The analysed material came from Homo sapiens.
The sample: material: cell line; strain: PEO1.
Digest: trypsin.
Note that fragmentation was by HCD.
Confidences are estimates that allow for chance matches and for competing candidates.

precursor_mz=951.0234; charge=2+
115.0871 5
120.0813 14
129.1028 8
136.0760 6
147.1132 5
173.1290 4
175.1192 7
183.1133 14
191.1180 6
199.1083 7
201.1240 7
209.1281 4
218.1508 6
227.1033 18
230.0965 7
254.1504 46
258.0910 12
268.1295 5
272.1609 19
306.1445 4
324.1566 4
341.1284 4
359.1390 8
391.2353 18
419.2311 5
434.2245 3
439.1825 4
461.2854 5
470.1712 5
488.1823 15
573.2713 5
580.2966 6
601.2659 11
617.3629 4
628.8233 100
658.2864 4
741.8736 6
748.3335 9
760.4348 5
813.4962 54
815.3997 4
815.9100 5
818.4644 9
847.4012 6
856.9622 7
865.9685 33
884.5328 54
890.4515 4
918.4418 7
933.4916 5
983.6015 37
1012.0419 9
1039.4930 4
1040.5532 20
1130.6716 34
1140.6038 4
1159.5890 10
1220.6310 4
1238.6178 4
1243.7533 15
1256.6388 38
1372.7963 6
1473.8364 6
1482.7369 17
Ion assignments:
| m/z | ion |
|---|---|
| 175.1192 | y1+ |
| 461.2854 | y4+ |
| 813.4962 | y8+ |
| 884.5328 | y9+ |
| 983.6015 | y10+ |
| 1130.6716 | y11+ |
| 1243.7533 | y12+ |
| 1372.7963 | y13+ |
| 1473.8364 | y14+ |
| 865.9685 | y16++ |
| 658.2864 | b6+ |
| 918.4418 | b8+ |
| 856.9622 | y16-H2O++ |
| 890.4515 | a8+ |
| 254.1504 | int PVG |
| 341.1284 | int PC[+57.0215]T-H2O |
| 359.1390 | int PC[+57.0215]T |
| 488.1823 | int PC[+57.0215]TE |
| 601.2659 | int PC[+57.0215]TEL |
| 748.3335 | int PC[+57.0215]TELF |
| 120.0813 | immonium F |
Peptide matches:
1. GLPC[+57.0215]TELFVAPVGVASKR (confident)
PTMs: carbamidomethylation on C4; Monoisotopic mass: 1900.0241 Da; Precursor error: +4.3 ppm; Backbone bonds with an ion: 10 of 17; From protein: Ladinin-1 (LAD1, O00515); Organism: Homo sapiens